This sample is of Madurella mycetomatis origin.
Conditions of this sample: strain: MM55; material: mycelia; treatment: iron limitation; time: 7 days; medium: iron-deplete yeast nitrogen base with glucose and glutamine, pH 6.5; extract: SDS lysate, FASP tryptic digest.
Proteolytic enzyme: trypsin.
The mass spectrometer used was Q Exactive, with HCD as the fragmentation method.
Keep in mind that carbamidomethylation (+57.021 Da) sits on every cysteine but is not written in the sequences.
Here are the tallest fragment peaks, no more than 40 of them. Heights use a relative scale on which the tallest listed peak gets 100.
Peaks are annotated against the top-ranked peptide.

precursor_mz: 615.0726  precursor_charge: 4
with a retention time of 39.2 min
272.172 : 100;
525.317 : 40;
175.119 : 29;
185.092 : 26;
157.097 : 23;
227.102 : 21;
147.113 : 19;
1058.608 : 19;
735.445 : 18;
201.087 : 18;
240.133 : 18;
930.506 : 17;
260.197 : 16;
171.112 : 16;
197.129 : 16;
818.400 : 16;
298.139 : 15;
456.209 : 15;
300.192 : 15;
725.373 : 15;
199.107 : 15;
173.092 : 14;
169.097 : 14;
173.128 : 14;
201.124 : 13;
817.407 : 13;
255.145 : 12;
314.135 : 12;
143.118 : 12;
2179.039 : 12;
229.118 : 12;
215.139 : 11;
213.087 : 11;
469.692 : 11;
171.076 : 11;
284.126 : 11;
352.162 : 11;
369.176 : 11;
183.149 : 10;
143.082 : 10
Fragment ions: 147.113 y1; 260.197 y2; 930.506 y8; 1058.608 y9; 185.092 b2; 314.135 b3; 456.209 b5; 157.097 a2; 298.139 internal PEA; 369.176 internal PEAA
Suggested sequence: SPEAAANTTAVEEKKEVEAELLK
Assignment confidence: fairly high
Not ruled out: n/a
Matched intensity: 24% | Bond coverage: 7 of 22 | Protein match: Cruciform DNA-recognizing protein 1 (MMYC01_205789, A0A175W4E6) | Location: 438-460 | Protein's organism: Madurella mycetomatis | Precursor neutral mass: 2456.261 Da